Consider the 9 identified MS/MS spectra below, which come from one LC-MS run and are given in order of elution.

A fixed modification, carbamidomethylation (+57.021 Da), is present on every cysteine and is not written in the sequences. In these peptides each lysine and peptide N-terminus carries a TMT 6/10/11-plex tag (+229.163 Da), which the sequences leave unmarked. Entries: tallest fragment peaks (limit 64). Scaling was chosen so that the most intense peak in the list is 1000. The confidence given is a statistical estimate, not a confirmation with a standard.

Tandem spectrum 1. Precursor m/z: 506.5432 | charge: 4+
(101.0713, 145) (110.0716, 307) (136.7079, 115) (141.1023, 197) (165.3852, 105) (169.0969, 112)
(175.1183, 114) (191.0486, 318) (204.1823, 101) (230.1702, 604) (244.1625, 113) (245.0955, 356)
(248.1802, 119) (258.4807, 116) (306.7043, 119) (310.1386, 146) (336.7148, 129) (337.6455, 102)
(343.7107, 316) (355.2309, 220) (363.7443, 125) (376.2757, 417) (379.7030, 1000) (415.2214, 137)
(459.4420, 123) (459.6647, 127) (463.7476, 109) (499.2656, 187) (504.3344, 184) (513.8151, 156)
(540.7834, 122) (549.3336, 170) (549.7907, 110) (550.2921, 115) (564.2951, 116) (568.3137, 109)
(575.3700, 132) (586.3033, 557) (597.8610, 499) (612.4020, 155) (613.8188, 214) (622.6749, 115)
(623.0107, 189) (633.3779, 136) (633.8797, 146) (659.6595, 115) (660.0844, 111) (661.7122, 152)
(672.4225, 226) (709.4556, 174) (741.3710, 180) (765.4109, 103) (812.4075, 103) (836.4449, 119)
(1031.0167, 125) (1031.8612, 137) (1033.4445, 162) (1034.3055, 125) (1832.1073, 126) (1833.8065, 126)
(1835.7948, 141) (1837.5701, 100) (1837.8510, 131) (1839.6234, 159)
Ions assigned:
376.2757 y1
363.7443 y4(2+)
513.8151 y7(2+)
549.3336 y8(2+)
597.8610 y9(2+)
633.3779 y10(2+)
379.7030 b4(2+)
415.2214 b5(2+)
463.7476 b6(2+)
499.2656 b7(2+)
549.7907 b8(2+)
613.8188 b9(2+)
612.4020 y3-NH3
306.7043 y3-NH3(2+)
709.4556 y4-NH3
355.2309 y4-NH3(2+)
741.3710 b4-NH3
812.4075 b5-NH3
540.7834 b8-H2O(2+)
101.0713 immonium Q
230.1702 tag ion
550.2921 b8(2+) isotope
633.8797 y10(2+) isotope
Leading candidate: REQDAPATQAPPRK
Confidence in the match: confident, 99%
Calculated monoisotopic mass: 2022.1376 Da
Cleavages seen: 8 of 13
Protein match: Zinc finger protein 516 (Znf516, Q7TSH3)
Order not fixed by the main ion series: R1-D4, P11-R13

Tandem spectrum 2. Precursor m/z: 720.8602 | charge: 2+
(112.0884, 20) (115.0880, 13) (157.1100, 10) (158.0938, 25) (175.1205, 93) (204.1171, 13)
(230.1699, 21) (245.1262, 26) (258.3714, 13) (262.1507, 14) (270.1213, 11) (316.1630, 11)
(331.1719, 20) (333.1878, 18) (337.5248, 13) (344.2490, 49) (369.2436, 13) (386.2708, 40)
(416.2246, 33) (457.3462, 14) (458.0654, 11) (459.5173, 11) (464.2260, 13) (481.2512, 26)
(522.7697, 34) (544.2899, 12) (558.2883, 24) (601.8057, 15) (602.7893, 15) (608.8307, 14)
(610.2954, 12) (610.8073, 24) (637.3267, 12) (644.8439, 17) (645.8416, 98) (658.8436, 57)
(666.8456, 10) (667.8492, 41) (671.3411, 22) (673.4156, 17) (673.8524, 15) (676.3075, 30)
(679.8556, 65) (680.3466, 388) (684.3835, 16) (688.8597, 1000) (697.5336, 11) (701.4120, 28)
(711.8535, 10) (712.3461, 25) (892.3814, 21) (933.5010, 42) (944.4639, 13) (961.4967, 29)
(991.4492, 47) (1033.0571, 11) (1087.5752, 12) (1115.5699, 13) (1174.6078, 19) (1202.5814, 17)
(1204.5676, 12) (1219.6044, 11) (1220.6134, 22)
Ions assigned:
175.1205 y1
262.1507 y2
333.1878 y3
386.2708 b1
701.4120 b4
961.4967 b6
481.2512 b6(2+)
157.1100 y1-H2O
158.0938 y1-NH3
245.1262 y2-NH3
316.1630 y3-NH3
416.2246 y4-CH4SO
676.3075 y6-CH4SO
892.3814 y8-CH4SO
991.4492 y9-CH4SO
684.3835 b4-NH3
944.4639 b6-NH3
1115.5699 b8-CH4SO
457.3462 a2
673.4156 a4
933.5010 a6
688.8597 p-CH4SO(2+)
711.8535 p-H2O(2+)
712.3461 p-NH3(2+)
112.0884 immonium R-NH3
230.1699 tag ion
Leading candidate: RVSEMEM[Oxidation]ASR
Confidence in the match: probable, 90%
Calculated monoisotopic mass: 1439.7064 Da
Cleavages seen: 6 of 9
Protein match: Fibulin-2 (Fbln2, P37889)
Order not fixed by the main ion series: V2-E4, M5-E6

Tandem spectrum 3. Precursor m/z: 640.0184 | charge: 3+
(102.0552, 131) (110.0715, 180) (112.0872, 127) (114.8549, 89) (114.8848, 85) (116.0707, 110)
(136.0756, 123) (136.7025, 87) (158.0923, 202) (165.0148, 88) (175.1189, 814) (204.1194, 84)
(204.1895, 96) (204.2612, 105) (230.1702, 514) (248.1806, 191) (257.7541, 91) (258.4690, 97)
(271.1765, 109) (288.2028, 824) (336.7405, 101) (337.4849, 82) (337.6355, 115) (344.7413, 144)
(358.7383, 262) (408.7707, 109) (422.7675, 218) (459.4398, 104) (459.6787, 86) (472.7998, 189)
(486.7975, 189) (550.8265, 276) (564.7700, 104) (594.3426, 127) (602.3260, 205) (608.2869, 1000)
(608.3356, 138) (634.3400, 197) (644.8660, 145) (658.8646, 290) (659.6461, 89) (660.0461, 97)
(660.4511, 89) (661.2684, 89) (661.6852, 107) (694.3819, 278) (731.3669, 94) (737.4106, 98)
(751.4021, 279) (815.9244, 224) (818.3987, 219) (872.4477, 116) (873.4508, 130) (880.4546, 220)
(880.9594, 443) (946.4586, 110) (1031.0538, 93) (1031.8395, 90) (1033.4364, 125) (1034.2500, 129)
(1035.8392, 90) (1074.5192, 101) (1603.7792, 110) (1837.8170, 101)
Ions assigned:
175.1189 y1
288.2028 y2
602.3260 y5
731.3669 y6
818.3987 y7
946.4586 y8
1074.5192 y9
358.7383 b2(2+)
422.7675 b3(2+)
486.7975 b4(2+)
550.8265 b5(2+)
594.3426 b6(2+)
658.8646 b7(2+)
694.3819 b8(2+)
751.4021 b9(2+)
815.9244 b10(2+)
158.0923 y1-NH3
271.1765 y2-NH3
634.3400 p-NH3(3+)
102.0552 immonium E
112.0872 immonium R-NH3
230.1702 tag ion
Leading candidate: KEQQQSEANELR
Confidence in the match: confident, 99%
Calculated monoisotopic mass: 1917.0321 Da
Cleavages seen: 10 of 11
Protein match: G kinase-anchoring protein 1 (Gkap1, Q9JMB0)
Order not fixed by the main ion series: K1-E2

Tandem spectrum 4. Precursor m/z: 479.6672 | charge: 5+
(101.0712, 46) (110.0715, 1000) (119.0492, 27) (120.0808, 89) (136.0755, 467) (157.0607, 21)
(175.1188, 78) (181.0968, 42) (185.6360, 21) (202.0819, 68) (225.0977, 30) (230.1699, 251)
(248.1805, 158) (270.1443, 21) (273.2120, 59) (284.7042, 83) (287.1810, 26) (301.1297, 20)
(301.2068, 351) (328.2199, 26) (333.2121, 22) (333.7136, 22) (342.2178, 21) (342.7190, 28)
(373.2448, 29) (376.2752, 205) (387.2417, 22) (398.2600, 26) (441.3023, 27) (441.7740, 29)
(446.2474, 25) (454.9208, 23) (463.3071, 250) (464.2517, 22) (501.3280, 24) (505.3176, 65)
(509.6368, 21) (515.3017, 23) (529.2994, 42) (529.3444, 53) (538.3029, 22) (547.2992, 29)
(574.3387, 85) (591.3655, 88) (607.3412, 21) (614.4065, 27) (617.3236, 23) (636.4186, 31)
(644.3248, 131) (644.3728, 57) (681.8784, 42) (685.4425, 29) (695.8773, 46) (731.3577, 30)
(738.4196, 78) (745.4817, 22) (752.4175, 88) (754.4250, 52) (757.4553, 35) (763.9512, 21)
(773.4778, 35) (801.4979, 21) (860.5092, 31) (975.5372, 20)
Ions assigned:
376.2752 y1
463.3071 y2
591.3655 y3
754.4250 y4
446.2474 y5(2+)
763.9512 y11(2+)
509.6368 y11(3+)
301.2068 b1
398.2600 b2
529.2994 b3
644.3248 b4
731.3577 b5
695.8773 b11(2+)
464.2517 b11(3+)
752.4175 b12(2+)
574.3387 y3-NH3
287.1810 y3-H2O(2+)
273.2120 a1
225.0977 internal SH
301.1297 internal HY
101.0712 immonium Q
110.0715 immonium H
136.0755 immonium Y
230.1699 tag ion
Leading candidate: APMDSHGLRPVLHYQSK
Confidence in the match: confident, 99%
Calculated monoisotopic mass: 2393.3044 Da
Cleavages seen: 12 of 16
Protein match: Integrin alpha-5 (Itga5, P11688)
Order not fixed by the main ion series: G7-V11

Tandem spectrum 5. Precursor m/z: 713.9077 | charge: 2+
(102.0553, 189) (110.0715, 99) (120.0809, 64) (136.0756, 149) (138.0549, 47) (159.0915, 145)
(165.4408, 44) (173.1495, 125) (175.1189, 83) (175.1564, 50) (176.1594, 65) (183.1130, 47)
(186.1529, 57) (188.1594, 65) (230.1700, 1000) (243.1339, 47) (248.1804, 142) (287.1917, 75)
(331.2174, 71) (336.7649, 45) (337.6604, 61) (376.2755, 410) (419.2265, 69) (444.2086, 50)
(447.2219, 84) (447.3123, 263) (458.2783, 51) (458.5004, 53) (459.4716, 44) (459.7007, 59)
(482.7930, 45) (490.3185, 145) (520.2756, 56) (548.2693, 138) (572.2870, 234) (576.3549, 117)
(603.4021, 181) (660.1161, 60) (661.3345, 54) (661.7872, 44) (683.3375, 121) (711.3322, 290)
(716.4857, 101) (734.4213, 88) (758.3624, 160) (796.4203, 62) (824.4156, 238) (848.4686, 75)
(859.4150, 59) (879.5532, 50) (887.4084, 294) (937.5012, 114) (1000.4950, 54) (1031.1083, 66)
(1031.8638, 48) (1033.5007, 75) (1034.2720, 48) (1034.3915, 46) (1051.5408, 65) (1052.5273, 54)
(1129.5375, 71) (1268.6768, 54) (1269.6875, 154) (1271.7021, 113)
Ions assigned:
376.2755 y1
490.3185 y2
603.4021 y3
716.4857 y4
879.5532 y5
287.1917 b1
447.2219 b2
548.2693 b3
711.3322 b4
824.4156 b5
937.5012 b6
1051.5408 b7
419.2265 a2
520.2756 a3
683.3375 a4
796.4203 a5
136.0756 immonium Y
230.1700 tag ion
Leading candidate: GCTYILNK
Confidence in the match: confident, 99%
Calculated monoisotopic mass: 1425.8056 Da
Cleavages seen: 7 of 7
Protein match: Dol-P-Man:Man(7)GlcNAc(2)-PP-Dol alpha-1,6-mannosyltransferase (Alg12, Q8VDB2)
Order not fixed by the main ion series: none

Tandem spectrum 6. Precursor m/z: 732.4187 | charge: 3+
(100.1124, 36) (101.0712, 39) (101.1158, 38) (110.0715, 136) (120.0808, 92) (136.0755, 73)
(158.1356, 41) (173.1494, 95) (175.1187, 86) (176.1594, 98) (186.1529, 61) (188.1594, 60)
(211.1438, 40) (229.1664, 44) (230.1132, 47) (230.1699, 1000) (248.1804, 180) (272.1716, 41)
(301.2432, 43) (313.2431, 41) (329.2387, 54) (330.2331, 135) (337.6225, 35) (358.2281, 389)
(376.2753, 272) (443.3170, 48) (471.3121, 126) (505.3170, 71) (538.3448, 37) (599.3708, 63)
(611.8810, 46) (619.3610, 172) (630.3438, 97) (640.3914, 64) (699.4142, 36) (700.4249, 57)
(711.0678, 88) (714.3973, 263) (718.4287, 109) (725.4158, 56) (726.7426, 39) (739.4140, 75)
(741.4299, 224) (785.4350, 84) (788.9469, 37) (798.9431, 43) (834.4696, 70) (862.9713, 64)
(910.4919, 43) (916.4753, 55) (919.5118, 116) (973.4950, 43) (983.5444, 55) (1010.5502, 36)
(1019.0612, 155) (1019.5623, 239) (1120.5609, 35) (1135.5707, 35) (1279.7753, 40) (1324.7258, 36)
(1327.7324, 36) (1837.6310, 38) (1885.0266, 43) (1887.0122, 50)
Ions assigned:
376.2753 y1
505.3170 y2
619.3610 y3
718.4287 y4
538.3448 y5(2+)
611.8810 y6(2+)
1279.7753 y7
640.3914 y7(2+)
741.4299 y9(2+)
798.9431 y10(2+)
862.9713 y11(2+)
919.5118 y12(2+)
358.2281 b1
471.3121 b2
599.3708 b3
714.3973 b4
785.4350 b5
916.4753 b6
973.4950 b7
1120.5609 b8
739.4140 b9(2+)
788.9469 b10(2+)
910.4919 b12(2+)
700.4249 y4-H2O
330.2331 a1
443.3170 a2
726.7426 p-NH3(3+)
101.0712 immonium Q
120.0808 immonium F
230.1699 tag ion
Leading candidate: QIQDAMGFKVNEK
Confidence in the match: confident, 99%
Calculated monoisotopic mass: 2194.2389 Da
Cleavages seen: 12 of 12
Protein match: Plasminogen activator inhibitor 1 (Serpine1, P22777)
Order not fixed by the main ion series: none

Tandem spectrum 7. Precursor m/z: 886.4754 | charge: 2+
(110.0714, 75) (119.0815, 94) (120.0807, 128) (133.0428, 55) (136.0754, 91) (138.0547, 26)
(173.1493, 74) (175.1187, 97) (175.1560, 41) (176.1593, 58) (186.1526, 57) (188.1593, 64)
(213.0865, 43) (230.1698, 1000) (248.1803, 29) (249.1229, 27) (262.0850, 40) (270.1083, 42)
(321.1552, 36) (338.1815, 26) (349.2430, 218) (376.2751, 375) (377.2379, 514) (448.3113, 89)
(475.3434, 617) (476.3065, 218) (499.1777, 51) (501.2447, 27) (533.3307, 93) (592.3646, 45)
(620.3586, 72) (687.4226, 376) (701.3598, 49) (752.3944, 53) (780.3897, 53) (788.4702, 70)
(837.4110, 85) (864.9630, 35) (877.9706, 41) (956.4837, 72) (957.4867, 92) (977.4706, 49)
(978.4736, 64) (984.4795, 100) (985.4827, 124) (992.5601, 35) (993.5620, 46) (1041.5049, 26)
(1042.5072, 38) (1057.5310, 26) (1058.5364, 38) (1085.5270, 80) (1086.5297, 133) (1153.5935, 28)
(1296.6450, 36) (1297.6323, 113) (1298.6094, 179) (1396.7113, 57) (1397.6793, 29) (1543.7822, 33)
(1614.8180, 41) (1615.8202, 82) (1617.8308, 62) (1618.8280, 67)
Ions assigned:
376.2751 y1
475.3434 y2
687.4226 y4
788.4702 y5
992.5601 y7
1296.6450 y10
377.2379 b1
476.3065 b2
533.3307 b3
620.3586 b4
780.3897 b5
837.4110 b6
984.4795 b7
1085.5270 b8
349.2430 a1
448.3113 a2
592.3646 a4
752.3944 a5
956.4837 a7
1057.5310 a8
213.0865 internal PD
249.1229 internal FT
120.0807 immonium F
133.0428 immonium C(cam)
230.1698 tag ion
Leading candidate: FVGSCGFTPDVK
Confidence in the match: confident, 99%
Calculated monoisotopic mass: 1770.9380 Da
Cleavages seen: 10 of 11
Protein match: Transducin beta-like protein 2 (Tbl2, Q9R099)
Order not fixed by the main ion series: P9-D10

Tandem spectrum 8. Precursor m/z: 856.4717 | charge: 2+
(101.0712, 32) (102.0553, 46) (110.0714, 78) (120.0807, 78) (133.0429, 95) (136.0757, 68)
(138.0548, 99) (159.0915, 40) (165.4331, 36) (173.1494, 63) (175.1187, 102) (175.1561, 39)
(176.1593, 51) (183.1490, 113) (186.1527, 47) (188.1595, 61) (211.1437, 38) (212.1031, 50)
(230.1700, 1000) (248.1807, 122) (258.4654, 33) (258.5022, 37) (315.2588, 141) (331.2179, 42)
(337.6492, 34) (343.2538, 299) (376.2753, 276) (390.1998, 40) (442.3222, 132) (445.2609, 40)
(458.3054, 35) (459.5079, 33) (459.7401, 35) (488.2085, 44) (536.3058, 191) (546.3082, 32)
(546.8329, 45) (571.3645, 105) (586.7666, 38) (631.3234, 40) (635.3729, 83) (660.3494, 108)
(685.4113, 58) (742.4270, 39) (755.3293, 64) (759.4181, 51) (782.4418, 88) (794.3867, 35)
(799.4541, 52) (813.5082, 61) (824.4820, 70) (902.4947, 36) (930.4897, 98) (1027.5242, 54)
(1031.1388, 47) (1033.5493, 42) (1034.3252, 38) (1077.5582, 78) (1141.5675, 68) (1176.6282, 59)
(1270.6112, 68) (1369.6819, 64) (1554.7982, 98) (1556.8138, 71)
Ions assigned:
376.2753 y1
536.3058 y2
635.3729 y3
782.4418 y4
1027.5242 y7
1141.5675 y8
1270.6112 y9
1369.6819 y10
343.2538 b1
442.3222 b2
571.3645 b3
685.4113 b4
742.4270 b5
799.4541 b6
930.4897 b7
1077.5582 b8
1176.6282 b9
315.2588 a1
902.4947 a7
102.0553 immonium E
120.0807 immonium F
133.0429 immonium C(cam)
230.1700 tag ion
Leading candidate: LVENGGMFVCK
Confidence in the match: probable, 90%
Calculated monoisotopic mass: 1710.9203 Da
Cleavages seen: 10 of 10
Protein match: Transcription elongation factor SPT5 (Supt5h, O55201)
Order not fixed by the main ion series: none

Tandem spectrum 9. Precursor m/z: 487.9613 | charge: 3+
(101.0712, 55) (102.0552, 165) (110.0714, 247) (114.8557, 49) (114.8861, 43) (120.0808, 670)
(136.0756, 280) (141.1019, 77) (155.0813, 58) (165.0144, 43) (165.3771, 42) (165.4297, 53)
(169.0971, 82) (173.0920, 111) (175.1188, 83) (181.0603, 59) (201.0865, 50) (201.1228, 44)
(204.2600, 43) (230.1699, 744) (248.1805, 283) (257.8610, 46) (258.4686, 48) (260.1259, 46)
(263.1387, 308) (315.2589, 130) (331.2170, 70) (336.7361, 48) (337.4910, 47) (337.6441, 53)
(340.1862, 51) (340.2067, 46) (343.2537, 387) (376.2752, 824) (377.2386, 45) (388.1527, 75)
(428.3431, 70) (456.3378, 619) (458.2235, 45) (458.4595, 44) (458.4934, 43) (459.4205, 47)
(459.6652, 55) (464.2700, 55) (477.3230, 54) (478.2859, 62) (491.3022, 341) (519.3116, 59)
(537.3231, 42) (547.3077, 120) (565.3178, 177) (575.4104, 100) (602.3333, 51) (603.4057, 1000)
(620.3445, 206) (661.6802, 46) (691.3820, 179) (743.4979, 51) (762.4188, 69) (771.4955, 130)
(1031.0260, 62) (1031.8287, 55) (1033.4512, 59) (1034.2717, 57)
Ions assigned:
376.2752 y1
491.3022 y2
620.3445 y3
691.3820 y4
762.4188 y5
343.2537 b1
456.3378 b2
603.4057 b3
771.4955 b5
602.3333 y3-H2O
315.2589 a1
428.3431 a2
575.4104 a3
743.4979 a5
141.1019 internal PA-CO
169.0971 internal PA
173.0920 internal AE-CO
201.0865 internal AE
102.0552 immonium E
120.0808 immonium F
230.1699 tag ion
Leading candidate: IIFPAAEDK
Confidence in the match: confident, 99%
Calculated monoisotopic mass: 1460.8645 Da
Cleavages seen: 8 of 8
Protein match: Vigilin (Hdlbp, Q8VDJ3)
Order not fixed by the main ion series: none

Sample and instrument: Taxon: Mus musculus. The sample: material: primary lung fibroblasts; tmt channels: control, hypoosmotic, hyperosmotic, low temperature, high temperature (duplicates) mixed in one run. Proteins were cut into peptides with trypsin. Fragmentation was carried out by HCD, with Q Exactive as the instrument.